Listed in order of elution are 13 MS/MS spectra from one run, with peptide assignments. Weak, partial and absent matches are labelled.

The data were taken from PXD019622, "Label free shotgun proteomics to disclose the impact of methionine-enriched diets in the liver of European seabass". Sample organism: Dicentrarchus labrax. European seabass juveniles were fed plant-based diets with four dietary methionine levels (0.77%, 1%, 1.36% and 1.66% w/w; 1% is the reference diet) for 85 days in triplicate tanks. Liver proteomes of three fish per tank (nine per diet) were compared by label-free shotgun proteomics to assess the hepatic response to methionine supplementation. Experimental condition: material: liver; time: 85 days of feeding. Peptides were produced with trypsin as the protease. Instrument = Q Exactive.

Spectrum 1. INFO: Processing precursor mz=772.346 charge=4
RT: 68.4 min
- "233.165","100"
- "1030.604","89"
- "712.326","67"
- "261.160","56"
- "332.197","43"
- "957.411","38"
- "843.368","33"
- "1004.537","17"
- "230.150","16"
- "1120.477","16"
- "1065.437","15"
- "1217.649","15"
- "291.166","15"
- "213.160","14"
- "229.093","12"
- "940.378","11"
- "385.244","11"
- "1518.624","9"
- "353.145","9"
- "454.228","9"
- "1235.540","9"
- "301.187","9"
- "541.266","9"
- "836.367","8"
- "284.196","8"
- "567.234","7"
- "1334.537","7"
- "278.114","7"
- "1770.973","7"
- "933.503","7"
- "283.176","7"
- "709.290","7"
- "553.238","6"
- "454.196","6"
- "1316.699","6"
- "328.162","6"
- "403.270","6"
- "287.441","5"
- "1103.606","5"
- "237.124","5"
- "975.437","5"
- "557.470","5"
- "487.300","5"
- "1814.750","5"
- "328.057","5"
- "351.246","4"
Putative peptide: unidentified

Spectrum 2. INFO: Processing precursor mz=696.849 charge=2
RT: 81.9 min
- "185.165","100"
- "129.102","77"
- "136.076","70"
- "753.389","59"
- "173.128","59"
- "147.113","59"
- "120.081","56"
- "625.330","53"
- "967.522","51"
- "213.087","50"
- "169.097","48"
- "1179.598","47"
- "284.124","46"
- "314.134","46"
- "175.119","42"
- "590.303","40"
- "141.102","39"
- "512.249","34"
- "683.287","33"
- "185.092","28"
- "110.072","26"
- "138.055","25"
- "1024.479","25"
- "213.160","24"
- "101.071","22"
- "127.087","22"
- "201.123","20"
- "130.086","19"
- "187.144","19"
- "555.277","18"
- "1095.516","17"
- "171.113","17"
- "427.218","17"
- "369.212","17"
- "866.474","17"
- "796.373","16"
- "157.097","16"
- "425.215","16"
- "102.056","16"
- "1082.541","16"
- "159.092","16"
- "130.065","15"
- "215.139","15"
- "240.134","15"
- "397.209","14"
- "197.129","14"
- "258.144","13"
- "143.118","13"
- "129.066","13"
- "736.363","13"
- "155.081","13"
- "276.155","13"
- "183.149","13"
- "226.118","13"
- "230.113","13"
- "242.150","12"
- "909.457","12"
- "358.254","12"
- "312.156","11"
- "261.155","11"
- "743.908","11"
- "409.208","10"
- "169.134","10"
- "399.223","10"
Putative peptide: no peptide assigned

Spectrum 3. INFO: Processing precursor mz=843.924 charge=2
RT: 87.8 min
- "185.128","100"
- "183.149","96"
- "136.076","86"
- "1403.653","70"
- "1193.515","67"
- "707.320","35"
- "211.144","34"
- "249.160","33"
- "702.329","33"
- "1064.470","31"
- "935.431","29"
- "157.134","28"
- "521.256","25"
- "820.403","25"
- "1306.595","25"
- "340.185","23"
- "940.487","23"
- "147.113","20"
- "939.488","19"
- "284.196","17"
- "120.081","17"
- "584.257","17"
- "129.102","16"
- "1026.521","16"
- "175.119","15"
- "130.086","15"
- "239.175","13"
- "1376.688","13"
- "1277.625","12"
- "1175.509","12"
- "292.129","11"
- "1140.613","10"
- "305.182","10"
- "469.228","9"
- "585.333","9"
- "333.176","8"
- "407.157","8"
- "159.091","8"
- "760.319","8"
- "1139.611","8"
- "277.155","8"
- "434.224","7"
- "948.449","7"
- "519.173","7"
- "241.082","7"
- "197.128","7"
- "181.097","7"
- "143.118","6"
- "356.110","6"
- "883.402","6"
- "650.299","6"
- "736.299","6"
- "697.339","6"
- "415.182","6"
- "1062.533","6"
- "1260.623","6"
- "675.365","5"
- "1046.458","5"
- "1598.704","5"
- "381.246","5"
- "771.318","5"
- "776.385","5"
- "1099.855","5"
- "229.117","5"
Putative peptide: not identified

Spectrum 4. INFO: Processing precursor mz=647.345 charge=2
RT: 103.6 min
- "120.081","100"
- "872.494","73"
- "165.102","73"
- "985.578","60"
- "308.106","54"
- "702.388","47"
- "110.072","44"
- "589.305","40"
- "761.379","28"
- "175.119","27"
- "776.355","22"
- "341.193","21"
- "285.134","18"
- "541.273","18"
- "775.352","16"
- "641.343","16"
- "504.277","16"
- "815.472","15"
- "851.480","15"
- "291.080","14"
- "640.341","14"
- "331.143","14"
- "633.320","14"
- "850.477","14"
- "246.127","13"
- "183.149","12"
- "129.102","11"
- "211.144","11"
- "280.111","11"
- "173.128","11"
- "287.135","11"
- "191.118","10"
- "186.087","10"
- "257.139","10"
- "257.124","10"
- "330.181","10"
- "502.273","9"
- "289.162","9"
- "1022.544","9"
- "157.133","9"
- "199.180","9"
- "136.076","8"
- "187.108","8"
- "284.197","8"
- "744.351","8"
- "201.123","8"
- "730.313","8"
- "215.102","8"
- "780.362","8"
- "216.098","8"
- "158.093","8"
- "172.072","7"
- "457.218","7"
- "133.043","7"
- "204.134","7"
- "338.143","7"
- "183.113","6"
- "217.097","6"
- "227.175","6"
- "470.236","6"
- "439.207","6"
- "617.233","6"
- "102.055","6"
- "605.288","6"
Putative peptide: no peptide assigned

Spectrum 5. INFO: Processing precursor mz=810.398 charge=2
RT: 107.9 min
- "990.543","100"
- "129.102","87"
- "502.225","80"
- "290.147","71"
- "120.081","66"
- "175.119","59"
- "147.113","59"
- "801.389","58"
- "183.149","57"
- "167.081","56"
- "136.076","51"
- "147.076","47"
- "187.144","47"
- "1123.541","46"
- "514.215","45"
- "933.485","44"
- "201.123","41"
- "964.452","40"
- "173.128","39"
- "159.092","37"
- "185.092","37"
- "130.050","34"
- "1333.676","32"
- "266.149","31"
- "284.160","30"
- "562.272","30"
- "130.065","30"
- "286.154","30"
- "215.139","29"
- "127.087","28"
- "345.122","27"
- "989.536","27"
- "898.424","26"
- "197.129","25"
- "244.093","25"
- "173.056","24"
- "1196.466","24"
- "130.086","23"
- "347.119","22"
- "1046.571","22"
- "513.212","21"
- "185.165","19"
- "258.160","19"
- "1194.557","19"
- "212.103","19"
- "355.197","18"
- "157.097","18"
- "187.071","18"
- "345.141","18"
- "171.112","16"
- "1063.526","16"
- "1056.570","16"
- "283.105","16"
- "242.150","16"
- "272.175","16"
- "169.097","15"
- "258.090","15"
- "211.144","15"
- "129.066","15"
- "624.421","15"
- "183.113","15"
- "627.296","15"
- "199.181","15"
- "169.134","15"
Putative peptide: none found

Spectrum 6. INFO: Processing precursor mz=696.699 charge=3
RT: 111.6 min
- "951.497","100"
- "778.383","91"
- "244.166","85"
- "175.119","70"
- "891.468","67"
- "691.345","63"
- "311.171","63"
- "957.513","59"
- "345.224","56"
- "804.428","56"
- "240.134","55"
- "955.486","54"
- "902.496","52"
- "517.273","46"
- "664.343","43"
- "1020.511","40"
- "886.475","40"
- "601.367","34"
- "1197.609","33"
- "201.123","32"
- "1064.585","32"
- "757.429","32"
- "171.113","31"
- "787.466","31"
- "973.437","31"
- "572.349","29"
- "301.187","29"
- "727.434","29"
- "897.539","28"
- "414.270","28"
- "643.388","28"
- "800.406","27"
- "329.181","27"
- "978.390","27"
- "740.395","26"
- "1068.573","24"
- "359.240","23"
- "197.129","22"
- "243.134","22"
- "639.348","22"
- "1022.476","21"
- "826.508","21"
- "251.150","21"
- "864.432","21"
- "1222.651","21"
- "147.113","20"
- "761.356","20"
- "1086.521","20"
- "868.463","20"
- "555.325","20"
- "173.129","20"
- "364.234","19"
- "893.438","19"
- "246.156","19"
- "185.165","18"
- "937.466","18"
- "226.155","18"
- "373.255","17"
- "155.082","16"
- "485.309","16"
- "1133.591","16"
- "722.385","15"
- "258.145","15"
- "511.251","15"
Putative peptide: unassigned

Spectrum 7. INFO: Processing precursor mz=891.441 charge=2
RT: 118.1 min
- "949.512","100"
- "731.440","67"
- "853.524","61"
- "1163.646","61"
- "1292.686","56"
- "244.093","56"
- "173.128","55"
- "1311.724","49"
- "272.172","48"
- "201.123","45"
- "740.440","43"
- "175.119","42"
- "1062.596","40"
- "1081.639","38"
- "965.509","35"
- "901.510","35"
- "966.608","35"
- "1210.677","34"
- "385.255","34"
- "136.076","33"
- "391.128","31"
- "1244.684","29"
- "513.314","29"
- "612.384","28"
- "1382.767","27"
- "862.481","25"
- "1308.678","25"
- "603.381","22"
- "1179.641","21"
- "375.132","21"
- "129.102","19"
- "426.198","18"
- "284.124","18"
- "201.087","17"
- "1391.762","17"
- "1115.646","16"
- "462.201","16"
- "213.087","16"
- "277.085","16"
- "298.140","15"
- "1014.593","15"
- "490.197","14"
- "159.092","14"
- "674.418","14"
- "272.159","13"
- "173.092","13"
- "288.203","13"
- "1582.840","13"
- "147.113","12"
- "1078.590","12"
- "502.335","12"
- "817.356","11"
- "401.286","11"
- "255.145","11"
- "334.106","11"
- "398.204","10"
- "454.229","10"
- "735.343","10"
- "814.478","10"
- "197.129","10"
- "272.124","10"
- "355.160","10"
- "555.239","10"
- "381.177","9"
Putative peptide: unidentified
Several fragments fit a peptide of similar m/z: TVAEATEDILQVQLPR, charge 2, m/z 891.98; its peaks: y1 (175.12); b2 (201.12); b3 (272.16); y2 (272.17); y3 (385.26); y4 (513.31); y5 (612.38); y6 (740.44); b8 (817.36); y7 (853.52); y8 (966.61); y9 (1081.64); y10 (1210.68); y11 (1311.72); y12 (1382.77); y14 (1582.84)

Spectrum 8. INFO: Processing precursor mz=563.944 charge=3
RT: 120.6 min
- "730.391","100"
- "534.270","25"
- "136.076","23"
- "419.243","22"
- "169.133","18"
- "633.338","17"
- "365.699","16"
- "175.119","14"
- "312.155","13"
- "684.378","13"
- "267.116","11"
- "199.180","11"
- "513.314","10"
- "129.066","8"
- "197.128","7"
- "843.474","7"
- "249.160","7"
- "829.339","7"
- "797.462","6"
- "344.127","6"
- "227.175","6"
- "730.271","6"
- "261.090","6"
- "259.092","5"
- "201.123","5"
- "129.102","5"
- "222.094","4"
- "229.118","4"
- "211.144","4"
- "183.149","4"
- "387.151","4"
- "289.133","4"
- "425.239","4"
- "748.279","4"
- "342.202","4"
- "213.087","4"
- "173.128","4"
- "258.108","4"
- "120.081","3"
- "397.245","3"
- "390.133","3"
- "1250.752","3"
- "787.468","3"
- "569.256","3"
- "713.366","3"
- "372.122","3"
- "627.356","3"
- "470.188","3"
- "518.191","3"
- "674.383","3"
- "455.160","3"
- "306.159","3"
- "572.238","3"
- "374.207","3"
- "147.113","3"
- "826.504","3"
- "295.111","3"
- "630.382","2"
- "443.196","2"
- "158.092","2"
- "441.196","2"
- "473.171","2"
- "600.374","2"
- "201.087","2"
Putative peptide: unassigned

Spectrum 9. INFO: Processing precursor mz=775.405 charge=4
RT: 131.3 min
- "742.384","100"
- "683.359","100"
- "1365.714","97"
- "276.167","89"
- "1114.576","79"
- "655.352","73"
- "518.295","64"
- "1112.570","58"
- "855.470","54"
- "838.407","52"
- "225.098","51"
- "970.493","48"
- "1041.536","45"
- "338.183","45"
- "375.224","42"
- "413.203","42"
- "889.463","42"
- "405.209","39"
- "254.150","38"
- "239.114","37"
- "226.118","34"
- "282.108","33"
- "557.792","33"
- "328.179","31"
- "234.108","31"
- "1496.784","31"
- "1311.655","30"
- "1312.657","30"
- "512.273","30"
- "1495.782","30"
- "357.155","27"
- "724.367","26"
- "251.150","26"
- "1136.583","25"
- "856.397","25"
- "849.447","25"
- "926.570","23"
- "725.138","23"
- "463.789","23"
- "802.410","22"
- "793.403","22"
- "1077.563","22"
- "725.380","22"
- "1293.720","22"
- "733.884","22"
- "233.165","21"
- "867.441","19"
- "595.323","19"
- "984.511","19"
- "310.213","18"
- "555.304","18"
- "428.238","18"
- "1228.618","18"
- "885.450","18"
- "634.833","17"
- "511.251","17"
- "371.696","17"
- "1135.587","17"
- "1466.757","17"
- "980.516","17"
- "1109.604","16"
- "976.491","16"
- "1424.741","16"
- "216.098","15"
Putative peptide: no confident match

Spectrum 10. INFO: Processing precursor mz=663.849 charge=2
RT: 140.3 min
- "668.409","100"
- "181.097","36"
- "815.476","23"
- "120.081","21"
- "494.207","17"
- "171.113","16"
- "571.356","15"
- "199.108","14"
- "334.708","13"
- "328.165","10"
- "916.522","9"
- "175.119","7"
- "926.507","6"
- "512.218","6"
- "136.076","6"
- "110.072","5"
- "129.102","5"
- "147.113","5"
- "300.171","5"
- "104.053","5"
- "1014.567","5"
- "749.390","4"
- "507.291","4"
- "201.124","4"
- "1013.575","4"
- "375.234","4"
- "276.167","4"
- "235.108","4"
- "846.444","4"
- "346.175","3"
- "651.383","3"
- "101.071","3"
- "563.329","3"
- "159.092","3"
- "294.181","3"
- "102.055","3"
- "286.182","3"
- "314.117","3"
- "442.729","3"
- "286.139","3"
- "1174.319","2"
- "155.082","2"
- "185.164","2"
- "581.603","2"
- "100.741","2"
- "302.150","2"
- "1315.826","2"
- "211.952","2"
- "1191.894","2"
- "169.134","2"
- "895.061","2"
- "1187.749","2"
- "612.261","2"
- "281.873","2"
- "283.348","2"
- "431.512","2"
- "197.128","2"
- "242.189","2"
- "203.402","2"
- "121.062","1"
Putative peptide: unidentified

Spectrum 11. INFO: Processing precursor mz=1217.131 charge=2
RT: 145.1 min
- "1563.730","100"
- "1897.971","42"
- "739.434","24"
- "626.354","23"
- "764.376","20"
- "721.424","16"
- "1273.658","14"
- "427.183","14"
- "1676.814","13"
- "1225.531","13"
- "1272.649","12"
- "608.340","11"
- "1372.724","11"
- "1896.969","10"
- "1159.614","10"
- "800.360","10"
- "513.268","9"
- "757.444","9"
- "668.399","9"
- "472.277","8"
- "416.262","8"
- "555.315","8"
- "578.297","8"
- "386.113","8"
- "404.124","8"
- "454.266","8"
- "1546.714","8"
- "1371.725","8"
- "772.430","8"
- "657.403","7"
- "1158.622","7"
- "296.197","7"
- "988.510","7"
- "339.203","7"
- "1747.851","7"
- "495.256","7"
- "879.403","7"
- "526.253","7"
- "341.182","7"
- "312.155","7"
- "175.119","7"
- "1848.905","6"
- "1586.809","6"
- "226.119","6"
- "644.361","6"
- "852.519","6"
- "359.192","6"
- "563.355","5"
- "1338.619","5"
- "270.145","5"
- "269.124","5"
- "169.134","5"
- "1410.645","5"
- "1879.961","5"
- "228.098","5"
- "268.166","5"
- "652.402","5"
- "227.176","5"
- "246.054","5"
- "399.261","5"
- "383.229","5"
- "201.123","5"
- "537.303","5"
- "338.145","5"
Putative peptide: unassigned

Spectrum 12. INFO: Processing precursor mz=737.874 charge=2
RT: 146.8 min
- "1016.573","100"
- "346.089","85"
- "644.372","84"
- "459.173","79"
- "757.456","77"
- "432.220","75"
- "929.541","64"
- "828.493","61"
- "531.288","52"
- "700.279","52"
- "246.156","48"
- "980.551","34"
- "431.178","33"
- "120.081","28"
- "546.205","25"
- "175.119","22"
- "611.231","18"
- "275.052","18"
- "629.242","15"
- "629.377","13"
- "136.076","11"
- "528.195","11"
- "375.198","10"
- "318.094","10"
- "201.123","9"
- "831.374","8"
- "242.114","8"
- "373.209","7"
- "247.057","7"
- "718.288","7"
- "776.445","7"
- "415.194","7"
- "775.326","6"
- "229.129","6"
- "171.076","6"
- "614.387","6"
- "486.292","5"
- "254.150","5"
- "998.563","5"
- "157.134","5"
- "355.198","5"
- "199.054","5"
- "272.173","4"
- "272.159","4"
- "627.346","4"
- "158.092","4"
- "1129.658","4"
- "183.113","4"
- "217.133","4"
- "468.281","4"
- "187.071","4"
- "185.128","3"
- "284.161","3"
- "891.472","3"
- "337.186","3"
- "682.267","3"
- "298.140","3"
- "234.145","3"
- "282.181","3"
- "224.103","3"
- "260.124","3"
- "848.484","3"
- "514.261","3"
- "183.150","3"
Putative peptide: unidentified

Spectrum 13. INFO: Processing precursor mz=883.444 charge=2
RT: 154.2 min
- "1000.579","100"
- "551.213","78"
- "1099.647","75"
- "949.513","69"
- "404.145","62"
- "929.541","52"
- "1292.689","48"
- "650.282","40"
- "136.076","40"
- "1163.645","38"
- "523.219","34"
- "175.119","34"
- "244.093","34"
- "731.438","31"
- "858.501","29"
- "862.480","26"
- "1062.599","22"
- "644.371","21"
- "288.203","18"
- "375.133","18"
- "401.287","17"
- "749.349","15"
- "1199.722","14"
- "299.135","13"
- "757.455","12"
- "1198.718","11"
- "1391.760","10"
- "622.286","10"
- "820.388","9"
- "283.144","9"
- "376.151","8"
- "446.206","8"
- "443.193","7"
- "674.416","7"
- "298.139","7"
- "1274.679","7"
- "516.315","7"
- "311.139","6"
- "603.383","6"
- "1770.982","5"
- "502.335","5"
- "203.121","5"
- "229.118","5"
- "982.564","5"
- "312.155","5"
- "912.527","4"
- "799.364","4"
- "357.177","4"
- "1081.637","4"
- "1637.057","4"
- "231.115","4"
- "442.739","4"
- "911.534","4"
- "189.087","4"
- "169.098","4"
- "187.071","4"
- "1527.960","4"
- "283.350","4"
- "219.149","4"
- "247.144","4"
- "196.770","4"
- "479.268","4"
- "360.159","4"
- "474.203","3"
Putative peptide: no reliable match